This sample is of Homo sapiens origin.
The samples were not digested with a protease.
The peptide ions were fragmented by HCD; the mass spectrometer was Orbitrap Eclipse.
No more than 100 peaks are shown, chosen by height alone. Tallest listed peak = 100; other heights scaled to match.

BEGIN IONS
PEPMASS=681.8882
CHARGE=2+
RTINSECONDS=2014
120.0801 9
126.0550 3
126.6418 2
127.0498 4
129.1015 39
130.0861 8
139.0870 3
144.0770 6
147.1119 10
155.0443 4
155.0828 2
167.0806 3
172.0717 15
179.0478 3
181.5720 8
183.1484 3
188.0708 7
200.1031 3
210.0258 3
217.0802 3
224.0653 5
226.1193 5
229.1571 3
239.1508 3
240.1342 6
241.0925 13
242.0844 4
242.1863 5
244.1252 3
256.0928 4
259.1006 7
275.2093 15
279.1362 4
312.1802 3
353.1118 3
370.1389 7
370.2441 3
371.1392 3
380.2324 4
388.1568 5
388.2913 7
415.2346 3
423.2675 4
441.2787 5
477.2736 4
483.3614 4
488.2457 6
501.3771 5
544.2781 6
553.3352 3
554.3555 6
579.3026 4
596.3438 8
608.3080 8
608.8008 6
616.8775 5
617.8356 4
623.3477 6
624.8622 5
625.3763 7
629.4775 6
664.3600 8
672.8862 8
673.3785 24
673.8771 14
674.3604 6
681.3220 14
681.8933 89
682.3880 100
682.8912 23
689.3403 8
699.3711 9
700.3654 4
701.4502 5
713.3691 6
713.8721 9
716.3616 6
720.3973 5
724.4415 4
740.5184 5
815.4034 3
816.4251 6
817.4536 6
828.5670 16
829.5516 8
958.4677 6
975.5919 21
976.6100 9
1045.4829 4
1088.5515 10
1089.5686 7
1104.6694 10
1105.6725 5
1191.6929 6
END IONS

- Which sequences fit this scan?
  #1 NGSEFAQKLLKK, probability 0.99

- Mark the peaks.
  - 681.89: precursor++
- 129.10: y1-H2O
- 673.38: precursor-NH3++
- 828.57: y7
- 172.07: b2
- 275.21: y2
- 673.88: precursor-NH3++ isotope
- 241.09: b3-H2O
- 1088.55: b10
- 147.11: y1
- 1104.67: y9
- 120.08: imm. F
- 672.89: precursor-H2O++
- 130.09: y1-NH3
- 388.29: y3
- 370.14: b4-H2O
- 259.10: b3
- 958.47: b9-NH3
- 144.08: a2
- 488.25: b9++
- 629.48: y5
- 1191.69: y10
- 501.38: y4
- 441.28: int. AQKL
- 624.86: y11++
- 1105.67: y9 isotope
- 483.36: y4-H2O
- 155.04: b2-NH3
- 370.24: int. QKL
- 371.14: b4-H2O isotope

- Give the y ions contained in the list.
  y1, y2, y3, y4, y5, y7, y9, y10 and y11.

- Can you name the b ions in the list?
  b2, b3, b9 and b10.